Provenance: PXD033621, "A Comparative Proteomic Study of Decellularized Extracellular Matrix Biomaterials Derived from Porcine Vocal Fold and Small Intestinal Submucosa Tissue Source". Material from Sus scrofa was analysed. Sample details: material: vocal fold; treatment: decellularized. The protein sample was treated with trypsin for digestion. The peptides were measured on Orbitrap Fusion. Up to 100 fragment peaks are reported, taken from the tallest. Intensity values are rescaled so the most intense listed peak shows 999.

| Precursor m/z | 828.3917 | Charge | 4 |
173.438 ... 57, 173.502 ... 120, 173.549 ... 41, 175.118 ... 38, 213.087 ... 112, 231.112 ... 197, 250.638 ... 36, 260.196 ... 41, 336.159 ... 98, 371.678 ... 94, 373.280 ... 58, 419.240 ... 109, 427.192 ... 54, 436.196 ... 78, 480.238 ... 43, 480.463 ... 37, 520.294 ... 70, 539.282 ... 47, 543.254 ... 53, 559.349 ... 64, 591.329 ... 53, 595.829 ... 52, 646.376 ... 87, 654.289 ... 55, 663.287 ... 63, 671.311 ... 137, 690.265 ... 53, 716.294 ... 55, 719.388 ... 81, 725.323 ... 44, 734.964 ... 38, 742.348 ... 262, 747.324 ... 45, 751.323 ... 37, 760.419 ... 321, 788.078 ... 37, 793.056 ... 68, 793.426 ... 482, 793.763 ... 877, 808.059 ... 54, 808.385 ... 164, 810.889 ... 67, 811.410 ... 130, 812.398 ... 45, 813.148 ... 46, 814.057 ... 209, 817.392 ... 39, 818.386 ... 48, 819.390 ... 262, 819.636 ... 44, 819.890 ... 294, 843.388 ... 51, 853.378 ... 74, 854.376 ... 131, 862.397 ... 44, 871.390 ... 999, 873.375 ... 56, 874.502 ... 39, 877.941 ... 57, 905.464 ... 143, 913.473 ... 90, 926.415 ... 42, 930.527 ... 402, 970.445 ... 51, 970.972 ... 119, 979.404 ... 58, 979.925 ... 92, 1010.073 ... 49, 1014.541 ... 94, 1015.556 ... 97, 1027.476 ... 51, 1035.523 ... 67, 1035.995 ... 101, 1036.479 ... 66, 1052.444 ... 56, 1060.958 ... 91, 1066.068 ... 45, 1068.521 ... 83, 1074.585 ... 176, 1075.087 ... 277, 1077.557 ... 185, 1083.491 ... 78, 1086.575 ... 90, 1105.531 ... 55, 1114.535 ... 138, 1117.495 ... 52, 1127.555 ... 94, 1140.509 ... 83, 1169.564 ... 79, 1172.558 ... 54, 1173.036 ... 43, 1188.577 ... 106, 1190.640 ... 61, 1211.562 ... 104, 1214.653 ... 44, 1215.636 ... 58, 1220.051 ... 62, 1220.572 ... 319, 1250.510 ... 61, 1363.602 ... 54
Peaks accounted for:
260.20,y2 +LK
373.28,y3 +L
559.35,y5 +AD
646.38,y6 +S
760.42,y7 +N
930.53,y9 +GL
1077.56,y10 +M(ox)
539.28,y10++
1190.64,y11 +L
595.83,y11++
877.94,y16++
913.47,y17++ +A
970.97,y18++ +D
1035.52,y19++ +E
1114.54,y21++ +GT
1220.57,y23++ +PD
814.06,y23+++
543.25,b4
671.31,b5 +Q
336.16,b5++
742.35,b6 +A
371.68,b6++
871.39,b7 +E
436.20,b7++
1140.51,b10 +PDG
979.40,b18++
1060.96,b19++ +Y
1117.50,b20++ +L
1105.53,y21-H2O++
1188.58,y23-CH4SO++
1211.56,y23-H2O++
654.29,b5-NH3
725.32,b6-NH3
853.38,b7-H2O
854.38,b7-NH3
427.19,b7-H2O++
1052.44,b19-NH3++
213.09,internal PD
ID: QREEQAEPDGTEDADKSAYLM(ox)GLNSADLLK - almost certain
Error: +2.1 ppm
Matched intensity: 46%
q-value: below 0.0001
Precursor neutral mass: 3309.538 Da
Stretches of unproven order: Q1-E4, P8-D9, D15-A18, G22-L23, A26-D27, L29-K30